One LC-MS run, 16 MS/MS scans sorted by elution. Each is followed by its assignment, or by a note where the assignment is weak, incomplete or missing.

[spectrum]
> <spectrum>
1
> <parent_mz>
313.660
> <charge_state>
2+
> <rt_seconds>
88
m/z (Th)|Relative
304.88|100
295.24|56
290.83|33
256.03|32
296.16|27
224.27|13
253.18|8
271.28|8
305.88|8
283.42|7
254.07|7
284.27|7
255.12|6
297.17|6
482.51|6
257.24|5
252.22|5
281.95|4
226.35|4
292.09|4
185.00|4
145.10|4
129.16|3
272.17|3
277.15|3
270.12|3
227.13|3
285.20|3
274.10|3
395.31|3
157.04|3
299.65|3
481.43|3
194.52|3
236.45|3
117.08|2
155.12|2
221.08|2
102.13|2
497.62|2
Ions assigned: no assignments
Putative peptide: none found

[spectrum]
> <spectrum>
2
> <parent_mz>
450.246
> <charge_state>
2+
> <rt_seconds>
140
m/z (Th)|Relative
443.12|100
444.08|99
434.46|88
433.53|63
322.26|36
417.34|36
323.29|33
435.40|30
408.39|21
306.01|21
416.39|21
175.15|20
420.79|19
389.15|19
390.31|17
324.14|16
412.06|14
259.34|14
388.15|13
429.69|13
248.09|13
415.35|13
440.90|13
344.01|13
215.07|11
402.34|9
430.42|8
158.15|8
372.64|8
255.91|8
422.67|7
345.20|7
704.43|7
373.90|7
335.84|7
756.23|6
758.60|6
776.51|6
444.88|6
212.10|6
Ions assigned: no assignments
Putative peptide: unidentified

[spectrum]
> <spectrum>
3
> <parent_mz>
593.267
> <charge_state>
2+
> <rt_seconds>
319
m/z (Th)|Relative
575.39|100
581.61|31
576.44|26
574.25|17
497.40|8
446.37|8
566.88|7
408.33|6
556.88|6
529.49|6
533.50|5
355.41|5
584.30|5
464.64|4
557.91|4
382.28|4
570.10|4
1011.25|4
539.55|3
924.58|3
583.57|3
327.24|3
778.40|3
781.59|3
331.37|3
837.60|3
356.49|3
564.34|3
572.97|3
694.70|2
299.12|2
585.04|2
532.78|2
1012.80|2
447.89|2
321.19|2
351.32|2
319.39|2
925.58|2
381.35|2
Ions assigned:
  408.33 y4
  564.34 a7
  574.25 b7-H2O
  778.40 b9
Putative peptide: SSSSGSVGESSSK
Probability: 0.70

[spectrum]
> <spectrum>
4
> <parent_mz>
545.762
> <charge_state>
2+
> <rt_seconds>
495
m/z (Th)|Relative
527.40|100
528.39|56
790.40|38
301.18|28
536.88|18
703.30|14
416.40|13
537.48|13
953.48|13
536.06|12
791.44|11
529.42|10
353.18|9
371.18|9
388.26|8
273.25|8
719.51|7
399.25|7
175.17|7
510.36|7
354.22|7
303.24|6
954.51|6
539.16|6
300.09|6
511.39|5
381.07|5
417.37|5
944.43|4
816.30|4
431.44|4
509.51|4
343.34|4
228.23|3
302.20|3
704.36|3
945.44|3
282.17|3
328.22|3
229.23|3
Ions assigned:
  273.25 a2
  301.18 b2
  371.18 y3-NH3
  388.26 y3
  536.88 parent-H2O^2+
  703.30 b6
  704.36 b6 isotope
  719.51 y6
  790.40 y7
  791.44 y7 isotope
  816.30 b7
  944.43 b8
  945.44 b8 isotope
  953.48 y8
  954.51 y8 isotope
Putative peptide: HYASEDIQK
Probability: 0.95

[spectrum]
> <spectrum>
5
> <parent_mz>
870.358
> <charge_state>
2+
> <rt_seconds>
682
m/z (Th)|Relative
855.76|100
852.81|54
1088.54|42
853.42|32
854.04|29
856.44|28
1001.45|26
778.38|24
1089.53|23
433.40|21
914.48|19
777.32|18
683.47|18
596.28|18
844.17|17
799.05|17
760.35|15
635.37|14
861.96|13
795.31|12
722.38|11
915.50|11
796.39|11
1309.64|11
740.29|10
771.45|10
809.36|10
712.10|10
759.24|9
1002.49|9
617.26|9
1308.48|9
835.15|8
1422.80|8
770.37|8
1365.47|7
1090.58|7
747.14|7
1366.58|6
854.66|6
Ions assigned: no assignments
Putative peptide: no peptide assigned

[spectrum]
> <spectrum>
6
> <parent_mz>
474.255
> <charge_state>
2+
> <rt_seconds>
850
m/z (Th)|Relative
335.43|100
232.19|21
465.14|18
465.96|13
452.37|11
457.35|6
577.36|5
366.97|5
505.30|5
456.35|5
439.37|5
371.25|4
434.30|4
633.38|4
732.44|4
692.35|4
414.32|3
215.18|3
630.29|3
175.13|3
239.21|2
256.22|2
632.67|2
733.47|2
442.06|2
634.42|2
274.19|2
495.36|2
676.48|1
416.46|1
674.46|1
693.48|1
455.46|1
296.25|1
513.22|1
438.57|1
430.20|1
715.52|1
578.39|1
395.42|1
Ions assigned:
  175.13 y1
  232.19 y2
  366.97 y7^2+
  414.32 a4
  434.30 y4
  465.14 parent-H2O^2+
  505.30 y5
  633.38 y6
  634.42 y6 isotope
  732.44 y7
  733.47 y7 isotope
Putative peptide: LTVQASDGR as its M+1 isotope
Probability: 0.90

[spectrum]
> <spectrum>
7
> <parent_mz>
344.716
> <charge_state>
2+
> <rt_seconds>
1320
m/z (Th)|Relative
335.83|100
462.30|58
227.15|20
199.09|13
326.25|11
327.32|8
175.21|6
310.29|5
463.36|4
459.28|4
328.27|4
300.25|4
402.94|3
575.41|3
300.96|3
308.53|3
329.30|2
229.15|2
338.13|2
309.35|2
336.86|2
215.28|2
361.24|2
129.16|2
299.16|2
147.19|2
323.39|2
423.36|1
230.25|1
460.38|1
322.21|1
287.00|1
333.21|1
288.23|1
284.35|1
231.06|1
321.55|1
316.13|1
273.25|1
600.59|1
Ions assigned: no assignments
Putative peptide: none found

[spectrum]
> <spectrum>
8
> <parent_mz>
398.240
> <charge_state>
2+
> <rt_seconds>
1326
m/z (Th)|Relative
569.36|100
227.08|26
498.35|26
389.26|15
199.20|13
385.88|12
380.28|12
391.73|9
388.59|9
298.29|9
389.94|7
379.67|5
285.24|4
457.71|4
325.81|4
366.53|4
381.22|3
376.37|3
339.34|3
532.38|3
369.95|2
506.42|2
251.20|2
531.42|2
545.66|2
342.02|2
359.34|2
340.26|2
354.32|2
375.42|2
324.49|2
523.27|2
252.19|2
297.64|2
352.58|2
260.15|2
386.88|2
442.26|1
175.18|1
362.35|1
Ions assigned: no assignments
Putative peptide: none found

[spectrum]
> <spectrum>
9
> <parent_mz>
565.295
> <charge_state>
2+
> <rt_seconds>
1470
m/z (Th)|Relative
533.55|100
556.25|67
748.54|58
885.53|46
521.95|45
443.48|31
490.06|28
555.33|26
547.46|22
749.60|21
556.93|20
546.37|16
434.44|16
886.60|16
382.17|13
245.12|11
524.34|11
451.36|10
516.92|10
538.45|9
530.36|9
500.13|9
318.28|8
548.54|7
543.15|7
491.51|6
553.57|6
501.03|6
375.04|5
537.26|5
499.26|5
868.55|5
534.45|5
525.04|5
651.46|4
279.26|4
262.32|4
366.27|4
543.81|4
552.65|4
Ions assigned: no assignments
Putative peptide: unassigned

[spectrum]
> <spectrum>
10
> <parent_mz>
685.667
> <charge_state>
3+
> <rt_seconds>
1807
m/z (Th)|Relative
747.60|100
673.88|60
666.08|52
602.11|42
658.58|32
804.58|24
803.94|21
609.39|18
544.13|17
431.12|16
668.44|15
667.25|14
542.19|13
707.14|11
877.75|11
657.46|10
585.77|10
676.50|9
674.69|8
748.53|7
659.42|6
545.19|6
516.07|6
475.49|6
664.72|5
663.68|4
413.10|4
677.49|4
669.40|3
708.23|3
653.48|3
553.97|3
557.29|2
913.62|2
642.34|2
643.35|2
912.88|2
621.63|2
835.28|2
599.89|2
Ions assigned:
  431.12 y3 or b4-H2O
  544.13 b5-H2O or y10-H2O^2+
  602.11 y11^2+
  666.08 y12^2+
  747.60 y13^2+
  803.94 y14^2+ or b15-H2O^2+
  877.75 y15^2+
  912.88 y16^2+
Putative peptide: ETAM(ox)LYQPGVSSETNKQR
Probability: 0.99

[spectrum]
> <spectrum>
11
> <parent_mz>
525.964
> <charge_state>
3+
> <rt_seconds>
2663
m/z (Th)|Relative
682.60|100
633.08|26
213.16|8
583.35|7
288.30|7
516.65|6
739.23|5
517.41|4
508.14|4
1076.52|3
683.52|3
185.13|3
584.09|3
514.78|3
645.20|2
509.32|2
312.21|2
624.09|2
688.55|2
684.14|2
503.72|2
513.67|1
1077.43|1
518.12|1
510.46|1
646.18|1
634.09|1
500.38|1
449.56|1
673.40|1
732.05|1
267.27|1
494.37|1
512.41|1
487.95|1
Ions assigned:
  185.13 a2
  213.16 b2
  288.30 y2
  583.35 y10^2+
  633.08 y11^2+
  645.20 b12^2+
  682.60 y12^2+
  739.23 y13^2+
  1076.52 b10
  1077.43 b10 isotope
Putative peptide: VLVVTYGTDKPDLR
Probability: 0.99
Organism: Magallana gigas

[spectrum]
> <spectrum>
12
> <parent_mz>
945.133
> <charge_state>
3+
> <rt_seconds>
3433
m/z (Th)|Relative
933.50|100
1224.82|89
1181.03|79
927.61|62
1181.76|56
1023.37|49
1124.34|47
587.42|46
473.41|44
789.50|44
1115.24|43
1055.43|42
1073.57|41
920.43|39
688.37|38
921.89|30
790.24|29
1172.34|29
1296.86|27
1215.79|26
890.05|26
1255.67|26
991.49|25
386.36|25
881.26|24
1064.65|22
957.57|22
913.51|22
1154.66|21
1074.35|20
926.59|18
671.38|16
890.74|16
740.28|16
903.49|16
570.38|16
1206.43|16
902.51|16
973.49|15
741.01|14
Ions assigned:
  386.36 y3
  473.41 y4
  570.38 y5-NH3 or a6
  587.42 y5
  671.38 y6-NH3
  688.37 y6
  740.28 b14^2+ or y20-H2O^3+
  789.50 y7
  790.24 b15^2+
  881.26 y16-H2O^2+
  890.05 y16^2+
  902.51 y8-H2O
  903.49 y8-NH3
  920.43 y8
  921.89 b17^2+
  957.57 b18^2+
  973.49 y9-H2O
  991.49 y9
  1023.37 b19^2+
  1055.43 b10
  1064.65 b20-H2O^2+
  1073.57 b20^2+
  1115.24 b21-H2O^2+
  1124.34 b21^2+
  1154.66 y10
  1172.34 b22-H2O^2+
  1181.03 b22^2+
  1215.79 b23-H2O^2+
  1224.82 b23^2+
  1255.67 y11
  1296.86 y24^2+
Putative peptide: IQAVDADDKVPNNVVTYAMTTNSPNR
Probability: 0.90
Organism: Magallana gigas

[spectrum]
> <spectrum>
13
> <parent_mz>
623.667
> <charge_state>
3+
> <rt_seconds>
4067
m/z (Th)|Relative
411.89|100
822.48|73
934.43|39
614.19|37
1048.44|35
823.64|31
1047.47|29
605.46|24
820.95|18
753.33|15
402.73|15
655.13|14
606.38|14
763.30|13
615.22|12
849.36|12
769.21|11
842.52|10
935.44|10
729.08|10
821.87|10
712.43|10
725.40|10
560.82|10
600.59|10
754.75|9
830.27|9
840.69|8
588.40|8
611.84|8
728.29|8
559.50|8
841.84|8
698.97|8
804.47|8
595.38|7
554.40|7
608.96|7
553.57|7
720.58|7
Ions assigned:
  411.89 b7^2+
  712.43 y12^2+
  804.47 b7-H2O
  822.48 b7
  823.64 b7 isotope
  842.52 y14^2+
  934.43 y8
  1047.47 y9
Putative peptide: GKIFYNVLM(ox)KGNQGQR
Probability: 0.50

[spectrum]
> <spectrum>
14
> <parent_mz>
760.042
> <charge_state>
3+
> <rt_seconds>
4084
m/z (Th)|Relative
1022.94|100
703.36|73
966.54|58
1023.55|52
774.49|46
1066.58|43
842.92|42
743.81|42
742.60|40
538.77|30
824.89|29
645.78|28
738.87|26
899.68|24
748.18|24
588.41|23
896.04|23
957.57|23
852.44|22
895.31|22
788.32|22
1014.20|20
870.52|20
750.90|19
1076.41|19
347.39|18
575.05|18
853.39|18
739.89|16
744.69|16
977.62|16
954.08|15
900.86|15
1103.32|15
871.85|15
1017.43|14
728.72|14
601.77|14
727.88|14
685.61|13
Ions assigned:
  347.39 y3
  538.77 b12^2+
  588.41 b13^2+
  601.77 y11^2+
  645.78 b14^2+
  703.36 y6
  743.81 b16-H2O^2+
  774.49 y7
  788.32 b17^2+
  852.44 b18^2+
  957.57 b20-H2O^2+
  966.54 b20^2+
  1014.20 b21-H2O^2+
  1017.43 y20^2+
  1022.94 b21^2+
  1066.58 b22^2+
  1076.41 b12
Putative peptide: ASSGGGKSTDEVVDDVAQDILSK
Probability: 0.99

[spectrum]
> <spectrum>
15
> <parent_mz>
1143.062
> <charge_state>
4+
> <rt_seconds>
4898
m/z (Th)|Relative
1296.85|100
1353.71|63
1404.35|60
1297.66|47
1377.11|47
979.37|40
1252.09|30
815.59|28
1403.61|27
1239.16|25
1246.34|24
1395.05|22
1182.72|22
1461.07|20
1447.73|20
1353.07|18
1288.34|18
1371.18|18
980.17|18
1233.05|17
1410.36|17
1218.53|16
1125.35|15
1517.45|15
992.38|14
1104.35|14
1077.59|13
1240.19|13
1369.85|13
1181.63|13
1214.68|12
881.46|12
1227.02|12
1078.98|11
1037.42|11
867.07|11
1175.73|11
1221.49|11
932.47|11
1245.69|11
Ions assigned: no assignments
Putative peptide: unassigned

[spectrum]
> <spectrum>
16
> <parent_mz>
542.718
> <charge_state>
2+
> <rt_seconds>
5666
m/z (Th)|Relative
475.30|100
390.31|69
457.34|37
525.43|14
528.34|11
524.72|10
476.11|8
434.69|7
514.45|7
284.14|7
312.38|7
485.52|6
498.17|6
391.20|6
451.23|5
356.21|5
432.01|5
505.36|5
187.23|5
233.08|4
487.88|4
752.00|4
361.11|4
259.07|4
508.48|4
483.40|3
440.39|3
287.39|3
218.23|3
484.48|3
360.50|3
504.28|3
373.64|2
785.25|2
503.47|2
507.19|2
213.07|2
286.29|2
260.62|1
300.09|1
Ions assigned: no assignments
Putative peptide: no reliable match

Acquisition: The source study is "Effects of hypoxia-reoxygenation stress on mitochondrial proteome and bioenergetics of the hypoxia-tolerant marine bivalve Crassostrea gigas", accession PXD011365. This sample is of Magallana gigas origin. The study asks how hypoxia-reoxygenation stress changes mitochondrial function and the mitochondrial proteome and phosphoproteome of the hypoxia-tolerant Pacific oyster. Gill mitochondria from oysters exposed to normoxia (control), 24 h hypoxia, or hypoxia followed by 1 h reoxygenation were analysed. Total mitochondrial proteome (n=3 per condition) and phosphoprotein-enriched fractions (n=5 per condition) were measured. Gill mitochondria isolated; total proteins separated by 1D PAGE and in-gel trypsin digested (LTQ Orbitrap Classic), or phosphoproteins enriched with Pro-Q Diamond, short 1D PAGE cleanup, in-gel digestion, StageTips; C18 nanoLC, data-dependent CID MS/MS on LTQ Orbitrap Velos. Conditions of this sample: material: gill mitochondria. Proteolytic enzyme: trypsin. Ions fragmented via CID. Expect fragment mass errors of up to 0.5 m/z.